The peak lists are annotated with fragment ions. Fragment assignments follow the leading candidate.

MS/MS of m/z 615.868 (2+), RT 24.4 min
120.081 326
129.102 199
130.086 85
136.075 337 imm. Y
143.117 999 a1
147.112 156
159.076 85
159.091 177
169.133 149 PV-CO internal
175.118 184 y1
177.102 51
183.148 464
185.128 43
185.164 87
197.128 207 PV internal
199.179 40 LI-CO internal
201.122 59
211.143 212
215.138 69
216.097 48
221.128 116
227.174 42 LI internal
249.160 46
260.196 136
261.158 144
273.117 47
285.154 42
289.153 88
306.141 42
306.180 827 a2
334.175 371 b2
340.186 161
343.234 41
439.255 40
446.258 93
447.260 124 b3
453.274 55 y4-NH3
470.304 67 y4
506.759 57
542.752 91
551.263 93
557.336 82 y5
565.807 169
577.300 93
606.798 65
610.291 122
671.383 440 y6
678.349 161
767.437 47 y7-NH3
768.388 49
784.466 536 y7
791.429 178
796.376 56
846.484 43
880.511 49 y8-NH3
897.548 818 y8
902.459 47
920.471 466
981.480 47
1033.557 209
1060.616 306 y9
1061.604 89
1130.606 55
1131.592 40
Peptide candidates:
* (+57.02)-LYLINSPVVR (0.80)

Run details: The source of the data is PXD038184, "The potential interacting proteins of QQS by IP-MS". This sample is of Arabidopsis thaliana origin. Sample conditions: material: anthers; time: flower stage 12-15; extract: immunoprecipitate. Proteolysis was carried out with trypsin. How were the spectra acquired? On LTQ, using HCD.